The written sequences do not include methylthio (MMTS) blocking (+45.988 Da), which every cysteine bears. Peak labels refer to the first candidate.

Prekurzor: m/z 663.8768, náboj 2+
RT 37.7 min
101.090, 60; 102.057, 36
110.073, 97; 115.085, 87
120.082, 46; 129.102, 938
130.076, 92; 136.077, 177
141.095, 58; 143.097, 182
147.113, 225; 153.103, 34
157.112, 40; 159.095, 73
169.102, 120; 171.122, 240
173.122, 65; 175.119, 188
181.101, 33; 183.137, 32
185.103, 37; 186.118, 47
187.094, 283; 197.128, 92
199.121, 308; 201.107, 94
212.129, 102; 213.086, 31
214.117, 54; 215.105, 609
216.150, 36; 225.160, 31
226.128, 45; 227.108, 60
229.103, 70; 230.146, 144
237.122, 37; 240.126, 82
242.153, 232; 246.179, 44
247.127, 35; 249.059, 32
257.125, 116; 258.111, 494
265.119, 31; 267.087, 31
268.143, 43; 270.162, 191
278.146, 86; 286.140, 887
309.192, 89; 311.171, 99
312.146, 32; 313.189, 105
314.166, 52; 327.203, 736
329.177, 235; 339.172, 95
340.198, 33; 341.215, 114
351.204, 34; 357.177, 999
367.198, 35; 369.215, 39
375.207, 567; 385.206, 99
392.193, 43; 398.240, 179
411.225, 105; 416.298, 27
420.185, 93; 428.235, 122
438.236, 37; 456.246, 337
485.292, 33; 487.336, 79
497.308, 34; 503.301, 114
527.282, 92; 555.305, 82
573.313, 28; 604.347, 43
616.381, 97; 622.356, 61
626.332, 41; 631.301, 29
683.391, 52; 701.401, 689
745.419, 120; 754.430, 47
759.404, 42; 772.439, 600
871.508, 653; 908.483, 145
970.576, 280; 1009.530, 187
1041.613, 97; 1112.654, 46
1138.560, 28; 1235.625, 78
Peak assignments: 357.177 -> b4, 129.102 -> y1-H2O, 286.140 -> b3, 327.203 -> internal PTK, 701.401 -> y6, 871.508 -> y8, 215.105 -> b2, 772.439 -> y7, 375.207 -> y3, 456.246 -> b5, 970.576 -> y9, 147.113 -> y1, 398.240 -> internal APTK, 503.301 -> y4, 1041.613 -> y10, 309.192 -> internal PTK-H2O, 683.391 -> y6-H2O, 754.430 -> y7-H2O, 1112.654 -> y11, 604.347 -> y5, 369.215 -> internal VAPT, 438.236 -> b5-H2O, 351.204 -> y6++, 485.292 -> y4-H2O
Suggested sequence: VDAAVVAPTKPMK, confident
Intensity explained: 54%; Cleavages seen: 10 of 12; Taxon: Solanum tuberosum; Measured neutral mass: 1325.739 Da

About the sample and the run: The sample comes from Solanum tuberosum. Sample conditions: material: tuber tissue. For digestion, trypsin was used. The instrument in this experiment was Q Exactive.